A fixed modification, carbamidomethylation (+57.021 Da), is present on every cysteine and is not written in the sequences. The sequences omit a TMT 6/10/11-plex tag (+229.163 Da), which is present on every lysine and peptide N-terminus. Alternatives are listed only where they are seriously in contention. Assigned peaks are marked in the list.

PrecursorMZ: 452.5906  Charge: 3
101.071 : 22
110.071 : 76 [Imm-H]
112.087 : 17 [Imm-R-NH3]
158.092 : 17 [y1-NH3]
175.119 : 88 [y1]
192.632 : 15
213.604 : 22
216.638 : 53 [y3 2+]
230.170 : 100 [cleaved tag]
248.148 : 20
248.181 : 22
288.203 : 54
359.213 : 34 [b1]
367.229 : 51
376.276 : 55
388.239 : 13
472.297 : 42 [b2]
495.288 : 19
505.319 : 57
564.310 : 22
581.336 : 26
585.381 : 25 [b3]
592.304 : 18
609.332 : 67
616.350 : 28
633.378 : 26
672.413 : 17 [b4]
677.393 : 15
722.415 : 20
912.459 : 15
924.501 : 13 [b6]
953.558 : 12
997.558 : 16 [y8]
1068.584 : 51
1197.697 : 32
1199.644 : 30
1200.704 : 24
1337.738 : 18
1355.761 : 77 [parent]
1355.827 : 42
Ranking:
1. EIISHDTRR	high
PTMs: only the fixed ones; Molecular formula: C54[13C]4H99N18[15N]O18; Theoretical neutral mass: 1354.7520 Da; Precursor mass error: -1.5 ppm; Intensity explained: 42%; Cleavages seen: 6 of 8; Source protein: NADH-cytochrome b5 reductase 3 (CYB5R3, P00387); Protein positions: 51-59; Measured neutral mass: 1354.750 Da

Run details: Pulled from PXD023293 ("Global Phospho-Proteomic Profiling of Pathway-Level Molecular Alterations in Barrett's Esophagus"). The sample under study is from Homo sapiens. Sample conditions: material: esophageal biopsy; multiplexed: Barrett's esophagus, paired adjacent normal and non-Barrett's control biopsies. Digest: trypsin. The spectra were recorded on Q Exactive HF-X. The peak lists were processed by MaxQuant, which moves fragments of known charge to their 1+ m/z.